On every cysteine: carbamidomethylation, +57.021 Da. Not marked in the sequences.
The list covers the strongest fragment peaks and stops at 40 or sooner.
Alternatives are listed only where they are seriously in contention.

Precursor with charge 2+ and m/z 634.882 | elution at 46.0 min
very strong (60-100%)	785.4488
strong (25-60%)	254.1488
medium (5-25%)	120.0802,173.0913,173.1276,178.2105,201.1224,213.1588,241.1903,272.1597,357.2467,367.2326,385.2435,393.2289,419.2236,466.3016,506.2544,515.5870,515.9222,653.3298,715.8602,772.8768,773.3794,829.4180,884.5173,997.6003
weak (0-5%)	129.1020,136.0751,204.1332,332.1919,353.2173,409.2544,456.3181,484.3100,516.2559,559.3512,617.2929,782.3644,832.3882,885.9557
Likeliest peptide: ATVLVPEAVLTR [90%]
Chemical formula: C57H101N15O17 | Monoisotopic mass: 1267.7500 Da | Backbone bonds with an ion: 5 of 11 | Species: Mycolicibacterium smegmatis | Measured neutral mass: 1267.749 Da | Residues whose order the peaks leave open: A1-T2, P6-E7, A8-R12
Assigned peaks: 173.0913 b2 | 173.1276 int TV-CO | 201.1224 int TV | 213.1588 int VL | 254.1488 b3-H2O | 272.1597 b3 | 357.2467 a4 | 367.2326 b4-H2O | 385.2435 b4 | 393.2289 y7++ | 456.3181 a5 | 466.3016 b5-H2O | 484.3100 b5 | 559.3512 y5 | 785.4488 y7 | 884.5173 y8 | 997.6003 y9
Further peaks fit a co-eluting peptide: MRLEKEIETYHNLLEGGQEDFESSGAGK (5+, m/z 634.30): 204.1332 y2 | 332.1919 y4 | 419.2236 y5 | 506.2544 y6 | 782.3644 y8

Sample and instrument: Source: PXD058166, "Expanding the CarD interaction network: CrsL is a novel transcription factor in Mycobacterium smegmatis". The sample is from Mycolicibacterium smegmatis. Recorded for this sample: material: cells; genotype: wild type (untagged); time: stationary phase (24 h); medium: Middlebrook 7H9 with 0.2% glycerol and 0.05% Tween 80; extract: anti-FLAG immunoprecipitation eluate. The peptides result from digestion with trypsin. The instrument in this experiment was Orbitrap Fusion Lumos; ions were fragmented by HCD.